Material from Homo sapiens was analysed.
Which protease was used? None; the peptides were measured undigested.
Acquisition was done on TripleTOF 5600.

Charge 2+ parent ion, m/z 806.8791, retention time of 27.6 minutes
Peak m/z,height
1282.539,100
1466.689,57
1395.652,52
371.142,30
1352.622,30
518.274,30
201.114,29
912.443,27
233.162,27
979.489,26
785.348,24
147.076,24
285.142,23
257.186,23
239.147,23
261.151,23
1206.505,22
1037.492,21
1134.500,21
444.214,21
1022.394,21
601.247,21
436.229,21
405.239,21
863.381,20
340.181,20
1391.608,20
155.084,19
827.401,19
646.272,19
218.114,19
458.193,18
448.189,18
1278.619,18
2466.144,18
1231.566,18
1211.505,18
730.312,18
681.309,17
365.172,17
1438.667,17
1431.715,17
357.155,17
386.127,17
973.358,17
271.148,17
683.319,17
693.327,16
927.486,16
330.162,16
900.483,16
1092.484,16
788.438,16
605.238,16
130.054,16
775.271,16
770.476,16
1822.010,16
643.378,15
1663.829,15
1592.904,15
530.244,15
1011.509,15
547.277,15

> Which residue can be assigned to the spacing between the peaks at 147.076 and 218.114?
The observed gap, 71.038, agrees with the residue mass of alanine (A), 71.037.

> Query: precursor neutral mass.
1611.744 Da, the result of (m/z minus 1.00728) times 2.

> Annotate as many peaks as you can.
130.054 -> y1-NH3, 147.076 -> y1, 218.114 -> y2, 233.162 -> a2, 261.151 -> b2, 458.193 -> y8-NH3²⁺, 518.274 -> b4, 681.309 -> b5, 785.348 -> y7, 1206.505 -> y10-NH3, 1282.539 -> b10, 1352.622 -> y11, 1395.652 -> b11, 1438.667 -> a12, 1466.689 -> b12

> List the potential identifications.
FLEQYFHDSDLAQ (0.99)

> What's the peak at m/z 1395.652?
Ion b11 is the peak at m/z 1395.652: the first 11 residues (FLEQYFHDSDL), charge 1+.

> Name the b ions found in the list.
b2, b4, b5, b10, b11 and b12.

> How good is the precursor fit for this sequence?
The error is +14.3 ppm relative to the theoretical m/z of 806.8675.

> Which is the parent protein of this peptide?
Tripeptidyl-peptidase 1 (TPP1, O14773), residues 230 to 242.